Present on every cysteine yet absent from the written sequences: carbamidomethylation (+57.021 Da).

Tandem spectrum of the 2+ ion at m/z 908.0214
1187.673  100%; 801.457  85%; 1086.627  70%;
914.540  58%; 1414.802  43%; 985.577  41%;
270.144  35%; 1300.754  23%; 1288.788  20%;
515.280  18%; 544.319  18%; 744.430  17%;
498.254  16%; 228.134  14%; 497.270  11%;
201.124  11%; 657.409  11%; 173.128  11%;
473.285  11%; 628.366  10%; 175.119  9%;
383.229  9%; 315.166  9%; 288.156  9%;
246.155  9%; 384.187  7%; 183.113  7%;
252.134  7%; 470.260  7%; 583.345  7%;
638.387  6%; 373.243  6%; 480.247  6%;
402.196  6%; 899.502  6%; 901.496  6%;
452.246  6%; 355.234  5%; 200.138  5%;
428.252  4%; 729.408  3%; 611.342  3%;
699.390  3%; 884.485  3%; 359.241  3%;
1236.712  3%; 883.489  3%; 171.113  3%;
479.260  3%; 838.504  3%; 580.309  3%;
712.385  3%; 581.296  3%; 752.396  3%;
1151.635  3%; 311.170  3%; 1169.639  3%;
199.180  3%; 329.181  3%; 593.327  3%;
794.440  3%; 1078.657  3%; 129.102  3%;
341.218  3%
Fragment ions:
ion	m/z
y1	175.12
y2	246.16
y3	359.24
y4	473.29
y5	544.32
y6	657.41
y7	744.43
y8	801.46
y9	914.54
y10	985.58
y11	1086.63
y12	1187.67
y13	1300.75
y14	1414.80
b2	201.12
b3	288.16
b5	515.28
b6	628.37
b7	729.41
b9	901.50
y14-NH3^2	699.39
b2-H2O	183.11
b3-H2O	270.14
b4-H2O	383.23
b5-H2O	497.27
b5-NH3	498.25
b6-NH3	611.34
b7-NH3	712.39
b9-H2O	883.49
a2	173.13
parent-NH3^2	899.50
LG internal	171.11
IN-CO internal	200.14
IN internal	228.13
NLT-H2O internal	311.17
SIN internal	315.17
NLT internal	329.18
INL internal	341.22
SSIN internal	402.20
SINL internal	428.25
b9-H2O M+1	884.49
Candidates, best first:
- ISSINLTTALGSLANIAR, probability 99%
Modified residues: none
Calculated mass: 1814.0262 Da
Explained intensity: 86%
Backbone bonds with an ion: 16 of 17
Measured neutral mass: 1814.028 Da
Order taken from the database: I1-S2

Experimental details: Sample: Homo sapiens. The sample: strain: LoVo. The peptide ions were fragmented by HCD.